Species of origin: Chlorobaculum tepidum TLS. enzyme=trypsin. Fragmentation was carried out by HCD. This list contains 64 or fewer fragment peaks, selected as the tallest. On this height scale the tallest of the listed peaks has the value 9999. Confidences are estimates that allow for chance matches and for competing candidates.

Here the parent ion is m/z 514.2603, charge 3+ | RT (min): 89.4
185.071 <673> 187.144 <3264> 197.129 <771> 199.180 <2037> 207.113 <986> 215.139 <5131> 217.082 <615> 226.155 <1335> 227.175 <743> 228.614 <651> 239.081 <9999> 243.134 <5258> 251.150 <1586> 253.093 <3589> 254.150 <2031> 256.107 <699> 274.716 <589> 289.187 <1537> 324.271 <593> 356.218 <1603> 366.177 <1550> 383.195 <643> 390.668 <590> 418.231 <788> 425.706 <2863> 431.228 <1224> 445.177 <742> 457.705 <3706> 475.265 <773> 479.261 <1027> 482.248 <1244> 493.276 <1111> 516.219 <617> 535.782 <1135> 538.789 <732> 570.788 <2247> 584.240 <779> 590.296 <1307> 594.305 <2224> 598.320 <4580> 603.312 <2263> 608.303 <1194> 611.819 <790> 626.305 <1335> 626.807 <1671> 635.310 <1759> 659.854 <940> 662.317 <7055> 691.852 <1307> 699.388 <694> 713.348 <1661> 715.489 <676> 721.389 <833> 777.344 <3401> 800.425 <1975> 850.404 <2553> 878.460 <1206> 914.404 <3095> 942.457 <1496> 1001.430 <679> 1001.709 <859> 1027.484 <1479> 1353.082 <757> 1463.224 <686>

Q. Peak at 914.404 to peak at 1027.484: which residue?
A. The gap equals 113.080 and corresponds to leucine or isoleucine (L/I), which has a residue mass of 113.084.

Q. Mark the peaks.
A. 254.15 is b3-H2O; 289.19 is y3; 356.22 is int IEI; 366.18 is int LHD; 383.20 is b4-H2O; 418.23 is y4; 425.71 is y8-CH4SO++; 431.23 is b8-H2O++; 445.18 is int PM(ox)EA; 457.71 is y8++; 479.26 is int ILHD; 493.28 is int EILH; 538.79 is y10-CH4SO++; 570.79 is y10++; 598.32 is y6-CH4SO; 603.31 is y11-CH4SO++; 626.31 is y11-H2O++; 626.81 is y11-H2O++ isotope; 635.31 is y11++; 659.85 is y12-CH4SO++; 662.32 is y6; 691.85 is y12++; 713.35 is y7-CH4SO; 777.34 is y7; 850.40 is y8-CH4SO; 914.40 is y8; 1027.48 is y9

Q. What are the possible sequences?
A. GTIEILHDPM(ox)EAAK, 99%

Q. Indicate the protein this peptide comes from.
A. Ornithine carbamoyltransferase (argF, Q8KDE2), residues 214 to 227.